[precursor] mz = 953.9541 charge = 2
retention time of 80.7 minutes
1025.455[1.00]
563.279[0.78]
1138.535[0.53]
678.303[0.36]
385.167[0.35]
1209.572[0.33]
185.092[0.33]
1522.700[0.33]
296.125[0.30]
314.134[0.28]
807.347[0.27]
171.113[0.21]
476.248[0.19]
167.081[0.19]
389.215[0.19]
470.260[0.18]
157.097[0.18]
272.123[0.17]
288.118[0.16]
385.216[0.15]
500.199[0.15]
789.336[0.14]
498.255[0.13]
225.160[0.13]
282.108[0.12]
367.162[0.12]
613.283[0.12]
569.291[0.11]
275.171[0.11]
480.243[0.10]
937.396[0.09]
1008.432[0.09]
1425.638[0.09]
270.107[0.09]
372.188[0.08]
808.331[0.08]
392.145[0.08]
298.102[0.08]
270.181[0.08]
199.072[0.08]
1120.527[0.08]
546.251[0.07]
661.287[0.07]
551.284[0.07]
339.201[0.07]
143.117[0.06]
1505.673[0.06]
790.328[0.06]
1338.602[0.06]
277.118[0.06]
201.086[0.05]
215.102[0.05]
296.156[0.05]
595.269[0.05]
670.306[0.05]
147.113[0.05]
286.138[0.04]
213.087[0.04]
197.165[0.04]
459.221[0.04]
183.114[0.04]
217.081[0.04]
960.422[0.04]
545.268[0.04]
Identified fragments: 143.12 = a2 | 147.11 = y1 | 157.10 = int. GV | 167.08 = int. PS-18 | 171.11 = b2 | 185.09 = int. PS | 199.07 = int. SE-18 | 201.09 = int. EA | 213.09 = int. DP | 215.10 = int. VD | 217.08 = int. SE | 270.11 = int. SEA-18 | 270.18 = b3 | 272.12 = int. GVD | 275.17 = y3 | 277.12 = int. FE | 288.12 = int. SEA | 296.13 = int. PSE-18 | 314.13 = int. PSE | 372.19 = y4-17 | 389.22 = y4 | 392.15 = int. FED | 459.22 = y5-17 | 476.25 = y5 | 498.26 = int. PSEAL | 545.27 = y6-18 | 546.25 = y6-17 | 551.28 = b6-18 | 563.28 = y6 | 569.29 = b6 | 678.30 = y7 | 789.34 = y8-18 | 790.33 = y8-17 | 807.35 = y8 | 937.40 = y9-17 | 1008.43 = y10-17 | 1025.46 = y10 | 1120.53 = y11-18 | 1138.54 = y11 | 1209.57 = y12 | 1338.60 = y13 | 1425.64 = y14 | 1505.67 = y15-17 | 1522.70 = y15
Peptide: LGVDPSEALAFEDSSNGAK [confident]
Modifications: none; Mass error: -1.0 ppm; Share of listed intensity explained: 79%; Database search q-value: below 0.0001; Source protein: HAD hydrolase, IA, variant 1 family protein (BG04_3162, A0A0B6AVV2); Taxon: Priestia megaterium; Observed mass: 1905.894 Da

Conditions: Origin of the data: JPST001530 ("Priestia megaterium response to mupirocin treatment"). The sample derives from Priestia megaterium NBRC 15308 = ATCC 14581. Sample details: strain: NBRC 15308 (ATCC 14581). Proteins were proteolysed with trypsin. Note that the instrument was Q Exactive.